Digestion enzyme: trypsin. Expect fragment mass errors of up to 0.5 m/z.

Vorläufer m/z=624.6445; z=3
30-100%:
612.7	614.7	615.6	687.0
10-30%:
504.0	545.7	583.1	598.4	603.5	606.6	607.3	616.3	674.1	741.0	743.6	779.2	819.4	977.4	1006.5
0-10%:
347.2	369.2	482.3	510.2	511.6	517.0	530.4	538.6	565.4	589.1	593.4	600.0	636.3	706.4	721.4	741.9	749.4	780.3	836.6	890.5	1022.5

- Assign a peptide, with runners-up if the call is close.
  EAADITHIGSQC[+57.0215]ELSLK
Reliability: 99%

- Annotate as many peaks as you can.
  y3 (347.2), y5 (589.1), y6 (749.4), y9^2 (511.6), y11^2 (636.3), y12^2 (687.0), y13^2 (743.6), y15^2 (836.6), b4-18 (369.2), b9-18 (890.5), b10-18 (977.4)

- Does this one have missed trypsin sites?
  It has none.